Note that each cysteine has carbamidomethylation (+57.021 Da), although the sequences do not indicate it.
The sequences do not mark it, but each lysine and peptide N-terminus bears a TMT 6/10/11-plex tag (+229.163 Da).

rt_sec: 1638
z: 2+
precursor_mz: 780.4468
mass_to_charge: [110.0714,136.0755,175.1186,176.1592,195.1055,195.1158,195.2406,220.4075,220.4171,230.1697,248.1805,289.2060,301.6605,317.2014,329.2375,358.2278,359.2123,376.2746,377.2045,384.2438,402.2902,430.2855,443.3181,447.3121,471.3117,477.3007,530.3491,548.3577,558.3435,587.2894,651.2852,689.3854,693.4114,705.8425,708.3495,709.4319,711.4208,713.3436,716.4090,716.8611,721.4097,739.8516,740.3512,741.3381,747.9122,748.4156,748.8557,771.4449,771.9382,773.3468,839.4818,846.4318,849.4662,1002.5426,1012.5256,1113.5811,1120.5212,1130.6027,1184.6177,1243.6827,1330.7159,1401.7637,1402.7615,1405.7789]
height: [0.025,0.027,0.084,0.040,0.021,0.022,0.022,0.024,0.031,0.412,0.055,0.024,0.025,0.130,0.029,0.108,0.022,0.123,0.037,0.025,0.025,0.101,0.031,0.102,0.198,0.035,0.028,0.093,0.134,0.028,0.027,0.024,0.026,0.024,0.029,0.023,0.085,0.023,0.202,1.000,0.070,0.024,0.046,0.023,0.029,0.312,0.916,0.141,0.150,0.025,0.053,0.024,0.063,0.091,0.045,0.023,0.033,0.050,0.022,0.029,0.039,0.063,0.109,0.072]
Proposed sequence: SLQYQYTAK (firm)
Modified residues: only the fixed ones
Monoisotopic mass: 1558.8761 Da
Bond coverage: 8 of 8
Protein match: NAD-dependent malic enzyme (DQK91_02385, A0A6P1ZQN8)
Residues: 55-63
Order not fixed by the main ion series: none
Annotation: 136.08 (imm Y) | 230.17 (intact tag) | 289.21 (a1) | 317.20 (b1) | 376.27 (y1) | 402.29 (a2) | 430.29 (b2) | 447.31 (y2) | 530.35 (a3) | 548.36 (y3) | 558.34 (b3) | 693.41 (y4-H2O) | 711.42 (y4) | 721.41 (b4) | 771.44 (precursor-H2O++) | 771.94 (precursor-NH3++) | 839.48 (y5) | 849.47 (b5) | 1002.54 (y6) | 1012.53 (b6) | 1113.58 (b7) | 1130.60 (y7) | 1184.62 (b8) | 1243.68 (y8)

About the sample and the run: Sampled organism(s): Oceanidesulfovibrio marinus. Proteins were subjected to digestion with trypsin. Mass spectrometer: Q Exactive Plus. Fragmentation method: HCD.